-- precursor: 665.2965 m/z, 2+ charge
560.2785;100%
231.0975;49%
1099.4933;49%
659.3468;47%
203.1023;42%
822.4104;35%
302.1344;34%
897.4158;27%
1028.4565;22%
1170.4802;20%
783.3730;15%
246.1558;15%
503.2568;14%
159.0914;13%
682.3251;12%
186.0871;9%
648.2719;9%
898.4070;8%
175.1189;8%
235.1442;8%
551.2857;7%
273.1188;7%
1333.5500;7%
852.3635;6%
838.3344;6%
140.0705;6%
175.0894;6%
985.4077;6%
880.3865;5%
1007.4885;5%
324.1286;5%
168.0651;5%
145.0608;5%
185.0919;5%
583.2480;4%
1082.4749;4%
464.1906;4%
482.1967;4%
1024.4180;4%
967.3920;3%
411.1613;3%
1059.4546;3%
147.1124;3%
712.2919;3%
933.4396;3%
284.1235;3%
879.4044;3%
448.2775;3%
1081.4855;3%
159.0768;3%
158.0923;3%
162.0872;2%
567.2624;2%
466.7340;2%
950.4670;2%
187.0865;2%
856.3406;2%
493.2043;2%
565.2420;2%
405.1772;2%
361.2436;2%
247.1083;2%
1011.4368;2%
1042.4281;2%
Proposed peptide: TEAMNTMCSTLK [secure]
Mods: none; Elemental formula: C52H92N14O20S3; Cleavages seen: 9 of 11; Stretches of unproven order: T1-E2, T10-L11
Ions assigned:
147.1124,y1
203.1023,a2
231.0975,b2
284.1235,b3-H2O
302.1344,b3
361.2436,y3
405.1772,CSTL internal
448.2775,y4
551.2857,y5
682.3251,y6
783.3730,y7
879.4044,y8-H2O
880.3865,y8-NH3
897.4158,y8
1011.4368,y9-NH3
1028.4565,y9
1081.4855,y10-H2O
1082.4749,y10-NH3
1099.4933,y10

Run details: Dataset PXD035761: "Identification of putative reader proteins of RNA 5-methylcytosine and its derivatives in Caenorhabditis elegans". Biological source: Caenorhabditis elegans. Whole-worm lysate pulldown with biotinylated modified RNA baits; TCEP reduction, iodoacetamide alkylation, Lys-C/trypsin digestion, C18 desalting; nano RP-LC (50 cm EASY-Spray C18, 4 h gradient) on Q Exactive, DDA top-15 HCD; MaxQuant, iBAQ. Conditions of this sample: material: whole worm lysate, RNA bait pulldown; time: gravid adult; medium: NGM plates with E. coli HB101. Digestion enzyme: trypsin. Acquisition instrument: Q Exactive. Fragment m/z values are singly charged equivalents where a charge could be assigned, and as recorded otherwise.